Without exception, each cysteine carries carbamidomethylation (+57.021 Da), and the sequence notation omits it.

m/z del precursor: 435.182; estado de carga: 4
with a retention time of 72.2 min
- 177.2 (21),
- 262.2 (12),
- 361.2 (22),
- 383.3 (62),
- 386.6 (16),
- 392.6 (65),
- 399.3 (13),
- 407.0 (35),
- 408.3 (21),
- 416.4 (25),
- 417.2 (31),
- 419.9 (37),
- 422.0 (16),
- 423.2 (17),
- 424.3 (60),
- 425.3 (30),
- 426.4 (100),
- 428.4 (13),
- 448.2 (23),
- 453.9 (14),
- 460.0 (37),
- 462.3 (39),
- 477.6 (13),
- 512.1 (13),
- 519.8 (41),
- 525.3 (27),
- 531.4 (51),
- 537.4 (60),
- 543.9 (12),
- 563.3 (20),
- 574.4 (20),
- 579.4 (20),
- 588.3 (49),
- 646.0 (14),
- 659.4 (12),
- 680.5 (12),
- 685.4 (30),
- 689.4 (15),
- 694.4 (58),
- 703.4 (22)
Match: GFAFVTFDDHDSVDK + a calcium ion in place of two protons (+37.947 Da) (site open) (strong)
Measured neutral mass: 1736.699 Da
Peak assignments: {"a2": 177.2, "y2": 262.2, "y3": 361.2, "y7++": 408.3, "b4": 423.2, "y4": 448.2, "b8++": 462.3, "y13+++": 512.1, "b9++": 519.8, "y5": 563.3, "b10-H2O++": 579.4, "b10++": 588.3, "b11++": 646.0, "b12++": 689.4}

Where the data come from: Biological source: Rattus norvegicus. Sample conditions: strain: A10 (ATCC CRL-1476); material: aortic vascular smooth muscle cells; medium: high glucose DMEM with 10% fetal bovine serum; treatment: anti-beta-catenin antibody pull-down; extract: immunoprecipitate eluate. Enzymatic digestion was performed using trypsin. Recorded with CID fragmentation (instrument: LTQ Orbitrap Elite). Expect fragment mass errors of up to 0.5 m/z.